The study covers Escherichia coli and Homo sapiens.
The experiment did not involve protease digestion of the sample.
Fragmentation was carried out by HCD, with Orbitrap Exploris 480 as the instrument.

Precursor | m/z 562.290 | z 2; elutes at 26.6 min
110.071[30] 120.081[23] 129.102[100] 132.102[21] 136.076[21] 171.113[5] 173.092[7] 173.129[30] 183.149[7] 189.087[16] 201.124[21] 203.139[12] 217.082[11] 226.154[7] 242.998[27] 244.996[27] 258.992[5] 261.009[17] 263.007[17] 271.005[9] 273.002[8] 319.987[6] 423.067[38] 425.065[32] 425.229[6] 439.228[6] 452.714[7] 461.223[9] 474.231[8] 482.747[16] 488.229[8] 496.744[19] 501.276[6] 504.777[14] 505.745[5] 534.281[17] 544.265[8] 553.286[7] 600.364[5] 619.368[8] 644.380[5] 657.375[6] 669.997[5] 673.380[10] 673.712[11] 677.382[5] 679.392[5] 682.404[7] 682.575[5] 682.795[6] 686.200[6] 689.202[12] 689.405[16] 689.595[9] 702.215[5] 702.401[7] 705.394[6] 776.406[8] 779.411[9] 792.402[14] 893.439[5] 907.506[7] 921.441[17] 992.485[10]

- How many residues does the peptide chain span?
  Peptide length = 9 residues.

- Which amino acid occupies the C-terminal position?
  Leucine or isoleucine, i.e. L/I.

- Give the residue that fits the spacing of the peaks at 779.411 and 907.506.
  Taking the difference yields 128.095, in agreement with lysine (K), residue mass 128.095.

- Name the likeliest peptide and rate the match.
  DTKRYQEAL
Chance of being right: 99%

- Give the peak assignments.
  132.10 -> y(1) | 136.08 -> imm. Y | 189.09 -> a(2) | 203.14 -> y(2) | 217.08 -> b(2) | 452.71 -> b(7)-NH3(2+) | 461.22 -> b(7)(2+) | 488.23 -> b(8)-NH3(2+) | 496.74 -> b(8)(2+) | 501.28 -> b(4) | 504.78 -> y(8)(2+) | 553.29 -> precursor-H2O(2+) | 779.41 -> y(6) | 792.40 -> b(6) | 907.51 -> y(7) | 921.44 -> b(7) | 992.49 -> b(8)

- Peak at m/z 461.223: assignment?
  At m/z 461.223 the ion is b(7)(2+), which denotes the first 7 residues (DTKRYQE), charge 2+.